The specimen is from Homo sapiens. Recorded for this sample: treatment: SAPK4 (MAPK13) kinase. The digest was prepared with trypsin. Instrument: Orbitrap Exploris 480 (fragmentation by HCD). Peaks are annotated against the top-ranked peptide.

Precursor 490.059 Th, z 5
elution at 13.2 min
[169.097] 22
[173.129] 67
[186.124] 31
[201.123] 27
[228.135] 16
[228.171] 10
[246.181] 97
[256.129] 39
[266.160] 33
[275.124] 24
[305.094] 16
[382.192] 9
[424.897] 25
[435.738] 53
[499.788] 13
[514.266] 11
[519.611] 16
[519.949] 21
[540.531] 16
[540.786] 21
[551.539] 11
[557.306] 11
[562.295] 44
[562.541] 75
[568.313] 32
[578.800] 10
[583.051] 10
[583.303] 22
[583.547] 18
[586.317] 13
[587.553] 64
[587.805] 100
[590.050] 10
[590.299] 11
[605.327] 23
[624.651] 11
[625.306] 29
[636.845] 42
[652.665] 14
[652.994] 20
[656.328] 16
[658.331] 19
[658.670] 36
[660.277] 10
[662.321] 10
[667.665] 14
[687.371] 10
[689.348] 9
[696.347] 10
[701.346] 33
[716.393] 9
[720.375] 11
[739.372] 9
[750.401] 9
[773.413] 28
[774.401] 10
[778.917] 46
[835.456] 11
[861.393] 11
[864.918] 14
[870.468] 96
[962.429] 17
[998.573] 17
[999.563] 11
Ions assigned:
  246.181 y2+
  716.393 y7+
  773.413 y8+
  870.468 y9+
  435.738 y9++
  998.573 y10+
  499.788 y10++
  568.313 y11++
  636.845 y12++
  424.897 y12+++
  750.401 y14++
  778.917 y15++
  519.611 y15+++
  835.456 y16++
  557.306 y16+++
  586.317 y17+++
  605.327 y18+++
  658.670 y19+++
  720.375 y20+++
  201.123 b2+
  587.805 b11++
  656.328 b12++
  658.331 b19+++
  228.171 y2-H2O+
  228.135 b4-H2O++
  578.800 b11-H2O++
  173.129 a2+
  266.160 internal HK
  275.124 internal HH
  519.949 y15+++ isotope
Peptide call: VTSK[+57.0215]C[+57.0215]GSLGNIHHKPGGGQVEVK
Match confidence: likely, 80%
Measured neutral mass: 2445.259 Da